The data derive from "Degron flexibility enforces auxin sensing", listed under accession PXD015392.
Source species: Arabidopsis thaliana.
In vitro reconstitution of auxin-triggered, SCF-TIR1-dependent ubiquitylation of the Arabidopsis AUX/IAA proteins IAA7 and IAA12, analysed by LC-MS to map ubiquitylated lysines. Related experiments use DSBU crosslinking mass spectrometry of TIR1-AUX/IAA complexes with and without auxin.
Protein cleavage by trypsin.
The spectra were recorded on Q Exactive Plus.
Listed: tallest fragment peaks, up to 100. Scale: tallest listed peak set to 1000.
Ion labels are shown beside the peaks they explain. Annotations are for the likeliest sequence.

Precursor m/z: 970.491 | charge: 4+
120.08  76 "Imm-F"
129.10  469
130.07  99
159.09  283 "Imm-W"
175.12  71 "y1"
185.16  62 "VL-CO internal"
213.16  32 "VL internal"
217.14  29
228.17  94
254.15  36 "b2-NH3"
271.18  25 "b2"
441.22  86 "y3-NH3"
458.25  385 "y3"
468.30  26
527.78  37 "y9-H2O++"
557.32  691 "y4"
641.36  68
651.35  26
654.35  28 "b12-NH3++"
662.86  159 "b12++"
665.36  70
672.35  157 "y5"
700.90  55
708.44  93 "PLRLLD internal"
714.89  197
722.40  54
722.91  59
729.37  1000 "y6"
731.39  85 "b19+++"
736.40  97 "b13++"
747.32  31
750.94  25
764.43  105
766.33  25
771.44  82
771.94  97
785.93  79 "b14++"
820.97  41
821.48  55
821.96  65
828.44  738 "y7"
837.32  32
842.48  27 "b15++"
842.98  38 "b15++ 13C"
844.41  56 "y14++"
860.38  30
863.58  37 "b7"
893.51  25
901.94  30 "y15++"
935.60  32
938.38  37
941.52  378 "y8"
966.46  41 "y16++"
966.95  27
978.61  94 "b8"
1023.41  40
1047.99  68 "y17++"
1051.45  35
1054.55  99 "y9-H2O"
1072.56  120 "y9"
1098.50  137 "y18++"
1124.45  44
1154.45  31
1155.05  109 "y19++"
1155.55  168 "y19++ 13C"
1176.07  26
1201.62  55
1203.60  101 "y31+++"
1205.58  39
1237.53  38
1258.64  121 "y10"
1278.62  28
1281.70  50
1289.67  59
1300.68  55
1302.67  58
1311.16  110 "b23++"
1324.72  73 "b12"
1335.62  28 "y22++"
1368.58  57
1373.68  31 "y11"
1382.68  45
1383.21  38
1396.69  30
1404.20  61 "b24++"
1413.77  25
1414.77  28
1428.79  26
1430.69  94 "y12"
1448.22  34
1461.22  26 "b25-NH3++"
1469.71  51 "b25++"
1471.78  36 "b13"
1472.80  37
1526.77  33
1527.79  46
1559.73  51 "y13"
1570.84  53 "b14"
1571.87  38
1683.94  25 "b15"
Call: VK[Carbamyl]PLRLLDGSSDFVLTYEDKEGDWMLVGDVPWR
Posterior probability: 0.35
Other possibilities: [Carbamyl]-VKPLRLLDGSSDFVLTYEDKEGDWMLVGDVPWR - 0.30; none of these - 0.35
These differ only in where the modification sits.